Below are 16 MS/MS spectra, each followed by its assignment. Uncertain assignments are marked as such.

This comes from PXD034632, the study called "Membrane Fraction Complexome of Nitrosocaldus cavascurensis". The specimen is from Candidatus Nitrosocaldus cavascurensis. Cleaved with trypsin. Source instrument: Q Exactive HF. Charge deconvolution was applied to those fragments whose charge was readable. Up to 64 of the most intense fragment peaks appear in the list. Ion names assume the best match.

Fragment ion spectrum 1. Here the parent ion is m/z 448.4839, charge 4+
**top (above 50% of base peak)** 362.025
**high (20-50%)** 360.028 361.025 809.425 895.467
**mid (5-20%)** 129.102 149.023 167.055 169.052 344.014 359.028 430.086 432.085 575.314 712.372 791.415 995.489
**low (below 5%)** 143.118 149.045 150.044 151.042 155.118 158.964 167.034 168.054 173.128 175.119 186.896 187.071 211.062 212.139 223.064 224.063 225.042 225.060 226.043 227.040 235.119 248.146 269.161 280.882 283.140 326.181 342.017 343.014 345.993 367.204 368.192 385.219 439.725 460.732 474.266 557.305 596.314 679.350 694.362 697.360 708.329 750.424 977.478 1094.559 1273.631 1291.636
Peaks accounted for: 175.12 -> y1+; 474.27 -> y4+; 575.31 -> y5+; 712.37 -> y6+; 809.43 -> y7+; 995.49 -> y9+; 1094.56 -> y10+; 385.22 -> b4+; 596.31 -> b7+; 697.36 -> b8+; 557.31 -> y5-H2O+; 694.36 -> y6-H2O+; 791.42 -> y7-H2O+; 460.73 -> y8-H2O++; 977.48 -> y9-H2O+; 1291.64 -> y13-H2O+; 367.20 -> b4-H2O+; 368.19 -> b4-NH3+; 679.35 -> b8-H2O+; 283.14 -> QGP internal
Match: KAQGPGGTVGEPHTAVER
Confidence in the match: 99%
Molecular formula: C75H123N25O26
Theoretical neutral mass: 1789.9071 Da
Species: Candidatus Nitrosocaldus

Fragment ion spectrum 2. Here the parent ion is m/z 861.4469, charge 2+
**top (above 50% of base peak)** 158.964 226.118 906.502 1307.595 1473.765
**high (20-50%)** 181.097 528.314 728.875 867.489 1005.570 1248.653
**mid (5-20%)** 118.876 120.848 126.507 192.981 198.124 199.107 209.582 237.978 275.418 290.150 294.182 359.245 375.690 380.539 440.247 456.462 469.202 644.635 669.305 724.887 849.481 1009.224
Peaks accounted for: 849.48 -> y7+; 906.50 -> y8+; 1005.57 -> y9+; 1248.65 -> y11+; 1473.77 -> y13+; 728.88 -> y13-NH3++; 469.20 -> PQNE internal
Match: FTPQNEVGVEFLSVR
Confidence in the match: 90%
Molecular formula: C78H120N20O24
Theoretical neutral mass: 1720.8784 Da
Species: Candidatus Nitrosocaldus

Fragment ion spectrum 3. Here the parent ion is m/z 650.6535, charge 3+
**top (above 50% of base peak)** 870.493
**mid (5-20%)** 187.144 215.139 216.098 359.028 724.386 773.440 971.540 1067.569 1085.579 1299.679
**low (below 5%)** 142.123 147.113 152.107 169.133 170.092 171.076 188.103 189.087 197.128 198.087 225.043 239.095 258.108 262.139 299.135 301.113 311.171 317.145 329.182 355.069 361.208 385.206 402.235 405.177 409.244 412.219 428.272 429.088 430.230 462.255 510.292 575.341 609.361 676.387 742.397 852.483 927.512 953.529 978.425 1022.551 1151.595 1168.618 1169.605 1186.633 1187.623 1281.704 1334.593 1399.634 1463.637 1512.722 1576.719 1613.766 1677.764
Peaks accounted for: 428.27 -> y3+; 978.43 -> y8+; 1334.59 -> y11+; 1463.64 -> y12+; 1576.72 -> y13+; 1677.76 -> y14+; 1399.63 -> y12-CH4SO+; 1512.72 -> y13-CH4SO+; 1613.77 -> y14-CH4SO+
Match: TGLTLEQIDAM(+15.99)GC(+57.02)DPRR via the M+1 peak
Confidence in the match: 45%

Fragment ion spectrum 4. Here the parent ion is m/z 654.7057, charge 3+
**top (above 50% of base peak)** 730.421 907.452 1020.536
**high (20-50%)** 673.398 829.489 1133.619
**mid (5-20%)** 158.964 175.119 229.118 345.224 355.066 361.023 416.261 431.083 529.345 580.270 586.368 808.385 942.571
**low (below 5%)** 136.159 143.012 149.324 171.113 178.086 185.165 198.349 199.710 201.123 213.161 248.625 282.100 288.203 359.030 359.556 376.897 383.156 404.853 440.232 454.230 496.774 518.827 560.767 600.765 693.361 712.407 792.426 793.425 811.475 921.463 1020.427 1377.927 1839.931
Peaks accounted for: 175.12 -> y1+; 288.20 -> y2+; 345.22 -> y3+; 416.26 -> y4+; 529.35 -> y5+; 586.37 -> y6+; 673.40 -> y7+; 730.42 -> y8+; 829.49 -> y9+; 942.57 -> y10+; 229.12 -> b2+; 693.36 -> b6+; 808.39 -> b7+; 907.45 -> b8+; 454.23 -> b8++; 1020.54 -> b9+; 1133.62 -> b10+; 712.41 -> y8-H2O+; 811.48 -> y9-H2O+; 201.12 -> a2+; 171.11 -> GL internal; 185.17 -> VI-CO internal; 213.16 -> VI internal
Match: VEVIDHDVIIVGSGLAGLR
Confidence in the match: 99%
Molecular formula: C87H148N24O27
Theoretical neutral mass: 1961.0946 Da
Species: Candidatus Nitrosocaldus

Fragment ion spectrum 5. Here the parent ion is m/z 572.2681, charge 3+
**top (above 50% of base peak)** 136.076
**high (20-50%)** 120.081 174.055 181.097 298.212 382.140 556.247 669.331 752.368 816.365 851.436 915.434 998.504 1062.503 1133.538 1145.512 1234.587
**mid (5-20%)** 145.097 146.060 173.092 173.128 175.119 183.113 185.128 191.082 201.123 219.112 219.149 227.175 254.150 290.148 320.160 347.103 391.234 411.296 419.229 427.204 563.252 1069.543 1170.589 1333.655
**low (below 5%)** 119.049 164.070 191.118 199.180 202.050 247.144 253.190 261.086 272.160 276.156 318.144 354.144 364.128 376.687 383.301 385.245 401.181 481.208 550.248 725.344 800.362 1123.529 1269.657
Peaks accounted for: 175.12 -> y1+; 290.15 -> y2+; 427.20 -> y3+; 556.25 -> y4+; 669.33 -> y5+; 816.37 -> y6+; 915.43 -> y7+; 1062.50 -> y8+; 1133.54 -> y9+; 1234.59 -> y10+; 1333.66 -> y11+; 382.14 -> b2+; 481.21 -> b3+; 800.36 -> b6+; 752.37 -> y6-CH4SO+; 851.44 -> y7-CH4SO+; 998.50 -> y8-CH4SO+; 1069.54 -> y9-CH4SO+; 1170.59 -> y10-CH4SO+; 1269.66 -> y11-CH4SO+; 364.13 -> b2-H2O+; 354.14 -> a2+; 145.10 -> TA-CO internal; 173.09 -> TA internal; 173.13 -> VT-CO internal; 183.11 -> VT-H2O internal; 191.12 -> AF-CO internal; 201.12 -> VT internal; 219.11 -> AF internal; 219.15 -> FV-CO internal; 247.14 -> FV internal; 254.15 -> VTA-H2O internal; 272.16 -> VTA internal; 318.14 -> W(+31.99)V internal; 320.16 -> TAF internal; 419.23 -> VTAF internal; 120.08 -> imm F; 136.08 -> imm Y
Match: YW(+31.99)VTAFVM(+15.99)LEHDR
Confidence in the match: 90%
Molecular formula: C78H111N19O23S
Theoretical neutral mass: 1713.7821 Da
Species: Candidatus Nitrosocaldus

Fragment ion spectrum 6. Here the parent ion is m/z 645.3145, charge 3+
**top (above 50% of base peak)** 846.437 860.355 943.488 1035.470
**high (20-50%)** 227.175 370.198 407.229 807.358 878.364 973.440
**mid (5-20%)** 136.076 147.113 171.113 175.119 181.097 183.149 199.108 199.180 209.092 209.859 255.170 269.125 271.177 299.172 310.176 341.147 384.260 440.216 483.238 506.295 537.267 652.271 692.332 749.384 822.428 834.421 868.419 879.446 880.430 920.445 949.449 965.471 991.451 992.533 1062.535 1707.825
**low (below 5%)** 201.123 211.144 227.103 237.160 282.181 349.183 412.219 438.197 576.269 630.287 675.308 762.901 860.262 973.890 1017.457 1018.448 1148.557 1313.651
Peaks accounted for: 147.11 -> y1+; 310.18 -> y2+; 407.23 -> y3+; 506.30 -> y4+; 749.38 -> y7+; 846.44 -> y8+; 943.49 -> y9+; 1707.83 -> y16+; 227.10 -> b2+; 878.36 -> b8+; 991.45 -> b9+; 209.09 -> b2-H2O+; 860.36 -> b8-H2O+; 973.44 -> b9-H2O+; 199.11 -> a2+; 183.15 -> IP-CO internal; 211.14 -> IP internal; 269.13 -> PGN internal; 341.15 -> PGGE internal; 438.20 -> PPGGE internal; 440.22 -> PGGEV internal; 537.27 -> PPGGEV internal; 652.27 -> PGNVFD(+21.98) internal; 136.08 -> imm Y
Match: EPPGNVFDIPPGGEVPYK with a sodium ion in place of a proton (+21.982 Da) (unlocalised)
Confidence in the match: 90%
Species: Candidatus Nitrosocaldus

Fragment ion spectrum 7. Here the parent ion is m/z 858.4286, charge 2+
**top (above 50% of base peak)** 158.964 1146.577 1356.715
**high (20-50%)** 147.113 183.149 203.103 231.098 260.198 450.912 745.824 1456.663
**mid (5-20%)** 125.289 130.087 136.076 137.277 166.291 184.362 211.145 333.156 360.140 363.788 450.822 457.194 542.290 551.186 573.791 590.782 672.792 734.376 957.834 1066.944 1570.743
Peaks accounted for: 147.11 -> y1+; 260.20 -> y2+; 1146.58 -> y9+; 573.79 -> y9++; 1356.72 -> y11+; 231.10 -> b2+; 360.14 -> b3+; 457.19 -> b4+; 1456.66 -> b12+; 130.09 -> y1-NH3+; 734.38 -> y12-H2O++; 203.10 -> a2+; 183.15 -> PI-CO internal; 211.15 -> PI internal; 136.08 -> imm Y
Match: TEEPIPLQYSFELK plus a sodium ion in place of a proton (+21.982 Da), site not determined
Confidence in the match: 40%

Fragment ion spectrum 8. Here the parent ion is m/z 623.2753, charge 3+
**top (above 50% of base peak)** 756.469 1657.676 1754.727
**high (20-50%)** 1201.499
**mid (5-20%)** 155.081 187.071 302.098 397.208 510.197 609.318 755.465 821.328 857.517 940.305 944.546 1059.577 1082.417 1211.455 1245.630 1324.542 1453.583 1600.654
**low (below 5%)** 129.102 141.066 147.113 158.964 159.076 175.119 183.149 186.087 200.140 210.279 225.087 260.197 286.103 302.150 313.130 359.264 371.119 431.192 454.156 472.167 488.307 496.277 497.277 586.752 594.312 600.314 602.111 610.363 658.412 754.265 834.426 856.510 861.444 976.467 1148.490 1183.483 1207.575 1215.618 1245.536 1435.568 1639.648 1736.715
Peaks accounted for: 175.12 -> y1+; 510.20 -> y4+; 754.27 -> y6+; 1082.42 -> y9+; 1211.46 -> y10+; 1324.54 -> y11+; 1453.58 -> y12+; 1600.65 -> y13+; 1657.68 -> y14+; 1754.73 -> y15+; 1435.57 -> y12-H2O+; 1736.72 -> y15-H2O+; 183.15 -> a2+; 155.08 -> PG internal; 159.08 -> EG-CO internal; 187.07 -> EG internal; 302.10 -> EDG internal; 302.15 -> PGF internal; 431.19 -> PGFE internal
Match: IPGFELEGRDEDGM(+31.99)DR
Confidence in the match: 85%
Molecular formula: C76H118N22O31S
Theoretical neutral mass: 1866.8054 Da
Species: Candidatus Nitrosocaldus

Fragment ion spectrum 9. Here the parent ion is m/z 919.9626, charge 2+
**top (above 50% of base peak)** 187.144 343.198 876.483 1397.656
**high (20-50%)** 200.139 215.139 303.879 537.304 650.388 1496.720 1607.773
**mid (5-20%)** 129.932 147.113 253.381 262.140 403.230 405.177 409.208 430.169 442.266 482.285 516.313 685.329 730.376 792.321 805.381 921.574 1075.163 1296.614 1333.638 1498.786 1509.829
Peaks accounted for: 147.11 -> y1+; 262.14 -> y2+; 409.21 -> y3+; 537.30 -> y4+; 650.39 -> y5+; 876.48 -> y7+; 1296.61 -> y10+; 1397.66 -> y11+; 1496.72 -> y12+; 215.14 -> b2+; 343.20 -> b3+; 442.27 -> b4+; 1607.77 -> y13-NH3+; 187.14 -> a2+; 730.38 -> PEIKFD internal
Match: TLQVTSW(+31.99)DPEIKFDK
Confidence in the match: 85%
Molecular formula: C83H127N19O28
Theoretical neutral mass: 1837.9098 Da
Species: Candidatus Nitrosocaldus

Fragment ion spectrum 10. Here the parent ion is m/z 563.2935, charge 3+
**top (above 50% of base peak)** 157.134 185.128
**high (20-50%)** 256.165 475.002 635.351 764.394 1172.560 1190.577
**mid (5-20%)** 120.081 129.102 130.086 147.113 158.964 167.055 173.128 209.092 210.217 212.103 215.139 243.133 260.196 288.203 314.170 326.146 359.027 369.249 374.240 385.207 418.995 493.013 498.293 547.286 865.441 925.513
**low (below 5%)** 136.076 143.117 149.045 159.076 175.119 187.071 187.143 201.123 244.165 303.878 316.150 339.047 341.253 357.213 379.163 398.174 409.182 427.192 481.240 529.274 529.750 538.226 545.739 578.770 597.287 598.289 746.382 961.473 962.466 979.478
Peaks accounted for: 147.11 -> y1+; 260.20 -> y2+; 374.24 -> y3+; 635.35 -> y5+; 764.39 -> y6+; 865.44 -> y7+; 979.48 -> y8+; 1190.58 -> y10+; 185.13 -> b2+; 256.17 -> b3+; 369.25 -> b4+; 498.29 -> b5+; 129.10 -> y1-H2O+; 130.09 -> y1-NH3+; 357.21 -> y3-NH3+; 547.29 -> y4-NH3+; 746.38 -> y6-H2O+; 961.47 -> y8-H2O+; 962.47 -> y8-NH3+; 481.24 -> y8-H2O++; 1172.56 -> y10-H2O+; 157.13 -> a2+; 341.25 -> a4+; 212.10 -> PN internal; 215.14 -> IE-CO internal; 243.13 -> IE internal; 314.17 -> AIE internal; 326.15 -> PNN internal; 427.19 -> PNNT internal
Match: ALAIEPNNTEAW(+3.99)NLK
Confidence in the match: 90%
Molecular formula: C74H118N20O25
Theoretical neutral mass: 1686.8577 Da
Species: Candidatus Nitrosocaldus

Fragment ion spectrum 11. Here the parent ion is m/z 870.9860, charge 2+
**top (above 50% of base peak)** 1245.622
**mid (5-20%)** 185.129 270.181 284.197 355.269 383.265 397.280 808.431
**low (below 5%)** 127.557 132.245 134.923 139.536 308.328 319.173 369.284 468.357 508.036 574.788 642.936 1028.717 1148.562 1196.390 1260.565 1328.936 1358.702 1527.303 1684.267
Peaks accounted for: 319.17 -> y3+; 1148.56 -> y10+; 574.79 -> y10++; 1245.62 -> y11+; 1358.70 -> y12+; 185.13 -> b2+; 284.20 -> b3+; 383.27 -> b4+; 355.27 -> a4+; 270.18 -> AVV internal
Match: IAVVLPPQENVVYSGR
Confidence in the match: 90%
Molecular formula: C79H129N21O23
Theoretical neutral mass: 1739.9570 Da
Species: Candidatus Nitrosocaldus

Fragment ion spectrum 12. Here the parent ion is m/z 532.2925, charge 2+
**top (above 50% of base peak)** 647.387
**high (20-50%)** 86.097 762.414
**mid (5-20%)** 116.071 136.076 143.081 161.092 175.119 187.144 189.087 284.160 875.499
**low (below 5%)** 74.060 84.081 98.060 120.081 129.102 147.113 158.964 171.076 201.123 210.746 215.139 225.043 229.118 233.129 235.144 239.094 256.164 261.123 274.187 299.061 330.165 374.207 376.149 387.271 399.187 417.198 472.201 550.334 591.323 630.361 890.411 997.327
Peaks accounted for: 175.12 -> y1+; 274.19 -> y2+; 387.27 -> y3+; 550.33 -> y4+; 647.39 -> y5+; 762.41 -> y6+; 875.50 -> y7+; 189.09 -> b2+; 417.20 -> b4+; 630.36 -> y5-NH3+; 171.08 -> b2-H2O+; 284.16 -> b3-H2O+; 399.19 -> b4-H2O+; 161.09 -> a2+; 187.14 -> TI-CO internal; 201.12 -> ID-CO internal; 215.14 -> TI internal; 229.12 -> ID internal; 233.13 -> PY-CO internal; 261.12 -> PY internal; 330.17 -> TID internal; 374.21 -> PYI internal; 376.15 -> DPY internal; 74.06 -> imm T; 86.10 -> imm L/I; 136.08 -> imm Y
Match: STIDPYIVR
Confidence in the match: 99%
Molecular formula: C48H78N12O15
Theoretical neutral mass: 1062.5710 Da
Species: Candidatus Nitrosocaldus

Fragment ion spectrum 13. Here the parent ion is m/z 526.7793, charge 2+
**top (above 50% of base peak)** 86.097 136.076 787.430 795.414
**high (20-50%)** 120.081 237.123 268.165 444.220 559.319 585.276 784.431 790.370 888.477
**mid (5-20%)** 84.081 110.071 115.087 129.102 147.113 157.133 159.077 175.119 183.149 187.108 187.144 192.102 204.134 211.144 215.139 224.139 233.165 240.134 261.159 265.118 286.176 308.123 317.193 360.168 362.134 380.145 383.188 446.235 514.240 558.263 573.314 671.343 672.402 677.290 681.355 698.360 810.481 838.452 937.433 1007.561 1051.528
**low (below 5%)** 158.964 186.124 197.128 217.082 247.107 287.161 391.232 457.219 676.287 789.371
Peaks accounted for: 360.17 -> y3+; 457.22 -> y4+; 514.24 -> y5+; 585.28 -> y6+; 698.36 -> y7+; 795.41 -> y8+; 159.08 -> b2+; 240.13 -> b3-H2O+; 573.31 -> PLAGPH internal; 86.10 -> imm L/I; 110.07 -> imm H; 120.08 -> imm F
Match: ASVPLAGPHGF
Confidence in the match: 99%
Molecular formula: C49H73N13O13
Theoretical neutral mass: 1051.5451 Da
Species: Candidatus Nitrosocaldus
Likely co-fragmented peptide: YTDLLEAAR/2 at m/z 526.27, with 175.12 -> y1+; 265.12 -> b2+; 317.19 -> y3+; 380.15 -> b3+; 446.24 -> y4+; 559.32 -> y5+; 672.40 -> y6+; 787.43 -> y7+; 888.48 -> y8+

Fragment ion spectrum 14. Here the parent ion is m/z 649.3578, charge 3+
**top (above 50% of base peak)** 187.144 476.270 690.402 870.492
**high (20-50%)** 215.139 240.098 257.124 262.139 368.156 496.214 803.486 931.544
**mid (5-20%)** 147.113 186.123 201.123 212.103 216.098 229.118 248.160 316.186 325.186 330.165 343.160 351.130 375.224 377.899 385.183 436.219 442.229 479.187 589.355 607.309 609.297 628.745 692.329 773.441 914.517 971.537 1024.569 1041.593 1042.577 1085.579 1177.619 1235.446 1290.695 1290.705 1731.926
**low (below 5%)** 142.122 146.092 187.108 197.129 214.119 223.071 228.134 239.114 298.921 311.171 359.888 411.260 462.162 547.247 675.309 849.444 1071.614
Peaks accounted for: 147.11 -> y1+; 248.16 -> y2+; 607.31 -> y5+; 849.44 -> y7+; 1177.62 -> y11+; 1290.71 -> y12+; 1731.93 -> y16+; 215.14 -> b2+; 330.17 -> b3+; 197.13 -> b2-H2O+; 187.14 -> a2+
Match: TIDINVLGTGINKPFDTK
Confidence in the match: 90%
Molecular formula: C87H144N22O28
Theoretical neutral mass: 1945.0520 Da
Species: Candidatus Nitrosocaldus

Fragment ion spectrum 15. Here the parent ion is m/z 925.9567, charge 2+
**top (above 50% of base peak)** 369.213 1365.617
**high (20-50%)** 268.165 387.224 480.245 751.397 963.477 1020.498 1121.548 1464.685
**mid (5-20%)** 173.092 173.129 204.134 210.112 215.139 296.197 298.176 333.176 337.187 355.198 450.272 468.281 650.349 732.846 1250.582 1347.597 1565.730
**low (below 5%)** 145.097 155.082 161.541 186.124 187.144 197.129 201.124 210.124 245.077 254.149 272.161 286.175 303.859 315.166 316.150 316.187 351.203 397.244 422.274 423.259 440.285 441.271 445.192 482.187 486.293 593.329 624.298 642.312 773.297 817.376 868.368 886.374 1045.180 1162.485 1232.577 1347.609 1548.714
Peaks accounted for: 204.13 -> y2+; 333.18 -> y3+; 480.25 -> y4+; 593.33 -> y5+; 650.35 -> y6+; 751.40 -> y7+; 963.48 -> y9+; 1020.50 -> y10+; 1121.55 -> y11+; 1250.58 -> y12+; 1365.62 -> y13+; 1464.69 -> y14+; 732.85 -> y14++; 1565.73 -> y15+; 173.09 -> b2+; 286.18 -> b3+; 387.22 -> b4+; 486.29 -> b5+; 186.12 -> y2-H2O+; 315.17 -> y3-H2O+; 316.15 -> y3-NH3+; 1232.58 -> y12-H2O+; 1347.61 -> y13-H2O+; 1548.71 -> y15-NH3+; 155.08 -> b2-H2O+; 268.17 -> b3-H2O+; 369.21 -> b4-H2O+; 468.28 -> b5-H2O+; 145.10 -> a2+; 173.13 -> TV-CO internal; 187.14 -> TL-CO internal; 197.13 -> TL-H2O internal; 201.12 -> TV internal; 215.14 -> TL internal; 245.08 -> N(+0.98)E internal; 254.15 -> TGI-H2O internal; 272.16 -> TGI internal; 298.18 -> TLT-H2O internal; 316.19 -> TLT internal; 445.19 -> TVN(+0.98)E internal
Match: ATLTVN(+0.98)ETGPDTGIFEGK
Confidence in the match: 99%
Molecular formula: C80H127N19O31
Theoretical neutral mass: 1849.8945 Da
Species: Candidatus Nitrosocaldus

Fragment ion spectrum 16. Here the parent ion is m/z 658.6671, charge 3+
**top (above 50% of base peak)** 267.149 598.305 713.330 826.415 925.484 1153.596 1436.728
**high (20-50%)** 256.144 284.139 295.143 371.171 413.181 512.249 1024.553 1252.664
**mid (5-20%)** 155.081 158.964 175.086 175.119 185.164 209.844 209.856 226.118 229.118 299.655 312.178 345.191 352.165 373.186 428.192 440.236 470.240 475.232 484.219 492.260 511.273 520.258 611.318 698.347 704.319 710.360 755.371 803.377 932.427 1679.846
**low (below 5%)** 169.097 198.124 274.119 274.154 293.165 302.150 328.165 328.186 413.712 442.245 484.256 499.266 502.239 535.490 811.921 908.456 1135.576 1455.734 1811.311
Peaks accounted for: 175.12 -> y1+; 312.18 -> y2+; 440.24 -> y3+; 511.27 -> y4+; 598.31 -> y5+; 299.66 -> y5++; 713.33 -> y6+; 826.42 -> y7+; 413.71 -> y7++; 925.48 -> y8+; 1024.55 -> y9+; 1153.60 -> y10+; 1252.66 -> y11+; 811.92 -> y14++; 1679.85 -> y15+; 295.14 -> b2+; 352.17 -> b3+; 520.26 -> b5+; 908.46 -> y8-NH3+; 1135.58 -> y10-H2O+; 1436.73 -> y12-H2O+; 704.32 -> b6-H2O+; 932.43 -> b8-H2O+; 267.15 -> a2+; 492.26 -> a5+; 155.08 -> GP internal; 169.10 -> PA internal; 226.12 -> GPA internal; 229.12 -> VE internal; 274.12 -> AW(+15.99) internal; 274.15 -> W(+15.99)V-CO internal; 302.15 -> W(+15.99)V internal; 328.19 -> VEV internal; 371.17 -> PAW(+15.99) internal; 373.19 -> AW(+15.99)V internal; 428.19 -> GPAW(+15.99) internal; 470.24 -> PAW(+15.99)V internal; 698.35 -> PAW(+15.99)VEV internal
Match: FFGPAW(+15.99)VEVVIDSAQHR
Confidence in the match: 75%